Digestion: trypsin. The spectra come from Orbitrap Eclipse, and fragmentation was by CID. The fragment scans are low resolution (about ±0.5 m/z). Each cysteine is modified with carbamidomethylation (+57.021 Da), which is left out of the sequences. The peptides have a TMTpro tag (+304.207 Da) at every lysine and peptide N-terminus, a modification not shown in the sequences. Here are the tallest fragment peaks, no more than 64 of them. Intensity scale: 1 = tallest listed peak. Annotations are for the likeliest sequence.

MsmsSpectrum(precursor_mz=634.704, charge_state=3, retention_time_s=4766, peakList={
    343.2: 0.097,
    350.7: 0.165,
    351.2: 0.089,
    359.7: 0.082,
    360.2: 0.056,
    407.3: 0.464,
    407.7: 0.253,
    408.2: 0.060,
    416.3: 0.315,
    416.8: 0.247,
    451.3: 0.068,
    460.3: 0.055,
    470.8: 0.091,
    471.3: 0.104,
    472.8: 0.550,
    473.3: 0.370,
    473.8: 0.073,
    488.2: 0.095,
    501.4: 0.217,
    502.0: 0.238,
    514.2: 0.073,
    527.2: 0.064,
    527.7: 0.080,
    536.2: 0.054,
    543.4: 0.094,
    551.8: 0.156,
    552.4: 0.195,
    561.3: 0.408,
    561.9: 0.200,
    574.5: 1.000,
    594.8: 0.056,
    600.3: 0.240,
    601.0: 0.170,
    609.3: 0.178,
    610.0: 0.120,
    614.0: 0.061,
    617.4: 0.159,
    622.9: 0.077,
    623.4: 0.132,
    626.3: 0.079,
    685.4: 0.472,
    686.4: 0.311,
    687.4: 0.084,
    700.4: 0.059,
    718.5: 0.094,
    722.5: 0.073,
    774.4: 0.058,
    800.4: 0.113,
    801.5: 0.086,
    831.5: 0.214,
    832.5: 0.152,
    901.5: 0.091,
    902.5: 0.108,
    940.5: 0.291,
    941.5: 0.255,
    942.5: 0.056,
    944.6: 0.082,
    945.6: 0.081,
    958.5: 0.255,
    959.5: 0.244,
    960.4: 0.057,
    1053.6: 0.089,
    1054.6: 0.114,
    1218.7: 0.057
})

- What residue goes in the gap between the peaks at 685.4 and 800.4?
  A difference of 115.0 is observed; it matches aspartate (D), residue mass 115.0.

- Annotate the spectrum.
  y7^2 = 343.2, b5^2 = 416.3, y9^2 = 451.3, y4 = 460.3, b6^2 = 472.8, y5-NH3 = 514.2, y11-H2O^2 = 527.2, y11^2 = 536.2, b8^2 = 551.8, b9^2 = 609.3, b3 = 617.4, y7 = 685.4, b4 = 718.5, y8 = 800.4, b5 = 831.5, y9 = 901.5, b6 = 944.6, y10 = 958.5

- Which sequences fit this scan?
  AQITLLGTDPGATALR [secure, 99%]

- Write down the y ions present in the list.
  y4, y7, y8, y9, y10 and y11.